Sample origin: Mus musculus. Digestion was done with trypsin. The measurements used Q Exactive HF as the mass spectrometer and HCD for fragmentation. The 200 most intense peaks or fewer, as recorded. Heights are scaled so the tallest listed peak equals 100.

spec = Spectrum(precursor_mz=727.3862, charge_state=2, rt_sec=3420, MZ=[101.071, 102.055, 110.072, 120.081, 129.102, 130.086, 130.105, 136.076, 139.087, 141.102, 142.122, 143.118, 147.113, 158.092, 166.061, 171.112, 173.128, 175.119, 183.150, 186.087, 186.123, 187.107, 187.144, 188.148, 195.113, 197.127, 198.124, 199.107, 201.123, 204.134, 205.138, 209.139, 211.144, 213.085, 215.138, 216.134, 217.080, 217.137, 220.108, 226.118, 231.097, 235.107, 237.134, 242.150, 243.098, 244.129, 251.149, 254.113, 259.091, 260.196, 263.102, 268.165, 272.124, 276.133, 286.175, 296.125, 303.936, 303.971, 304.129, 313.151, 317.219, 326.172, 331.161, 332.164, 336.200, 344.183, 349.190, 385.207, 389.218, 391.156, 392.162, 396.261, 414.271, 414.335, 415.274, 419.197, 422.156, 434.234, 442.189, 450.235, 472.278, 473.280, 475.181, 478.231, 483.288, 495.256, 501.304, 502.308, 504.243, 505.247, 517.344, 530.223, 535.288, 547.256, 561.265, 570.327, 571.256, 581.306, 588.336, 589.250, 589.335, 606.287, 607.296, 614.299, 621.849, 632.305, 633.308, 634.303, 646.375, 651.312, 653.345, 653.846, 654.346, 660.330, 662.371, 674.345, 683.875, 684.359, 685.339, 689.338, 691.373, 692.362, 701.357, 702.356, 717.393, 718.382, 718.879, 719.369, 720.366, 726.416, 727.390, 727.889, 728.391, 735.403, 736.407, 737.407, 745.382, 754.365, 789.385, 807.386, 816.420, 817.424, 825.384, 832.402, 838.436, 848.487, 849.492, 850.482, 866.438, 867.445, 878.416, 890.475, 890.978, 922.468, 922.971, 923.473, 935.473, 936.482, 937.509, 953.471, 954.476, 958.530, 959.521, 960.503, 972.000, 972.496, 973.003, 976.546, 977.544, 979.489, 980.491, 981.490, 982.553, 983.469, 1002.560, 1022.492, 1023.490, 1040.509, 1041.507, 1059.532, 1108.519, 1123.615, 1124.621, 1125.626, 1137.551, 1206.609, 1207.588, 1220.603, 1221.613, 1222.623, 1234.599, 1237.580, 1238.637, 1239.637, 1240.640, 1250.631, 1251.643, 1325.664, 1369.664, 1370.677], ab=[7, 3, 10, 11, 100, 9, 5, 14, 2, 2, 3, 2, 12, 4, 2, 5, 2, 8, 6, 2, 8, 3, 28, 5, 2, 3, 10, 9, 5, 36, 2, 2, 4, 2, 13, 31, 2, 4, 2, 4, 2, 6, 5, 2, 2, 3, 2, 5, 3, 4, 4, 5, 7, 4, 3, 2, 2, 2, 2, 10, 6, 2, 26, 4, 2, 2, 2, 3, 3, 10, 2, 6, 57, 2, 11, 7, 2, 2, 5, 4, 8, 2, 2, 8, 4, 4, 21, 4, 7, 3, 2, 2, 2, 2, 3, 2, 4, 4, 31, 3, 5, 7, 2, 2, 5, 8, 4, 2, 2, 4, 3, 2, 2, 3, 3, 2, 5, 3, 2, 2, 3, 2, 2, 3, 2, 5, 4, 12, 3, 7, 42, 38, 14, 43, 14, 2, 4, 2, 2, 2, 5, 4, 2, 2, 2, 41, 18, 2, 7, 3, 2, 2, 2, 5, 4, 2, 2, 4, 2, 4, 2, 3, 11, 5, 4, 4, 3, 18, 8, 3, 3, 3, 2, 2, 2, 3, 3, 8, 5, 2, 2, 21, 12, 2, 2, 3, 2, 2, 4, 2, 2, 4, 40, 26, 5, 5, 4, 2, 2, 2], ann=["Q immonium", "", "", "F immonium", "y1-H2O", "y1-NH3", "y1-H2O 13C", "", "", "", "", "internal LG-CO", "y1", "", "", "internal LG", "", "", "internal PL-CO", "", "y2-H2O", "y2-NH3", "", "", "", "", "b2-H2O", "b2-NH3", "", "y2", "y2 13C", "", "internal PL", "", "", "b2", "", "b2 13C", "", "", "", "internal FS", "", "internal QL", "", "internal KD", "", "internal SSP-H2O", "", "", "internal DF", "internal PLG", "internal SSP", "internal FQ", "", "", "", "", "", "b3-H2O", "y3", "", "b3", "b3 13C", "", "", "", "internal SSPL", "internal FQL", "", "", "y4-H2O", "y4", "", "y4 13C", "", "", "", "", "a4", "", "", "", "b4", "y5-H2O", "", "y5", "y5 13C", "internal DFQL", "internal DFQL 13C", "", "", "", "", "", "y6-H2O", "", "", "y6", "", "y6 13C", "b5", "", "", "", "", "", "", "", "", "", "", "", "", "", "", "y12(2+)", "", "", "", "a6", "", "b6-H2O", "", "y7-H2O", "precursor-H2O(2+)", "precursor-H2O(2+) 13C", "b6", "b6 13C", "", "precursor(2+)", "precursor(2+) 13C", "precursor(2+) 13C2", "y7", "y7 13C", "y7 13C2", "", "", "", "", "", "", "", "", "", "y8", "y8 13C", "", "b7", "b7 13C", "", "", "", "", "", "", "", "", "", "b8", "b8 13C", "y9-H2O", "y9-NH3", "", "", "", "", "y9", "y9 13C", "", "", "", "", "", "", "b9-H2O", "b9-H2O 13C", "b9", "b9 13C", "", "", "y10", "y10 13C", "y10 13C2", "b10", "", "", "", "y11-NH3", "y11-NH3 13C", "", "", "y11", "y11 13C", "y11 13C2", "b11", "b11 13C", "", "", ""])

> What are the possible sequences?
SKDFQLFSSPLGK
ID confidence: very strong
Probable co-eluting peptide: TIEEYAIC(cam)PDLK (2+), giving b2 215.14, y2 260.20, b3 344.18, y4 472.28, y5 632.31, y8 979.49, y10 1237.58